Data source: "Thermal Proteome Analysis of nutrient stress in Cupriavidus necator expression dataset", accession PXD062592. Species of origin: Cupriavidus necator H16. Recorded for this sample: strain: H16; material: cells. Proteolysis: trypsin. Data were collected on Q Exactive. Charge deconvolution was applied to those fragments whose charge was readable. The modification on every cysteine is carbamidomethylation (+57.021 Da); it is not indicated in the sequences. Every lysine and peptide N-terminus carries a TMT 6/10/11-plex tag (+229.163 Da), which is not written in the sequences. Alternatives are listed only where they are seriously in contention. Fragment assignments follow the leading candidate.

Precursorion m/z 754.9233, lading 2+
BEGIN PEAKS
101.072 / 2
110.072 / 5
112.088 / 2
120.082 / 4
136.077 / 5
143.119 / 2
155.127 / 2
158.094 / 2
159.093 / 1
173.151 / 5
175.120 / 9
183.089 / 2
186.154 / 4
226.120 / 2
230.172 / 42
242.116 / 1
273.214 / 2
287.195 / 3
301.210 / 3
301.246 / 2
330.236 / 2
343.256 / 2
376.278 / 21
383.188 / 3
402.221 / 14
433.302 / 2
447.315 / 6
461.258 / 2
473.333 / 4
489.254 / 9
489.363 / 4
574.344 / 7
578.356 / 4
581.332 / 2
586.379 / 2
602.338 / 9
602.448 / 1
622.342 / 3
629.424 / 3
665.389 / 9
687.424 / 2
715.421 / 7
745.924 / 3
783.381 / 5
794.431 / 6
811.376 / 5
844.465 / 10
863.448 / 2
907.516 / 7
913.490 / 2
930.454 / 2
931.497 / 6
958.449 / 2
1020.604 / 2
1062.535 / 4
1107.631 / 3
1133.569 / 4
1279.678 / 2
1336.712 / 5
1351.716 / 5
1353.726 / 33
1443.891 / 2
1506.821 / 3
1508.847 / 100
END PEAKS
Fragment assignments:
y1 376.28
y2 447.32
y3 578.36
y4 665.39
y5 794.43
y6 907.52
y7 1020.60
y8 1107.63
b1 287.20
b2 402.22
b3 489.25
b4 602.34
b5 715.42
b6 844.47
b7 931.50
b8 1062.54
b9 1133.57
b7-H2O 913.49
a3 461.26
a4 574.34
a5 687.42
parent-H2O^2 745.92
parent 1508.85
whole tag 230.17
Best match: GDSILESMAK
Match probability: 99%
Other possibilities: none close
Calculated mass: 1507.8322 Da
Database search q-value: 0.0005
Source protein: DUF853 domain-containing protein (H16_A0917, Q0KD58)
Neutral mass: 1507.832 Da
Residues whose order the peaks leave open: none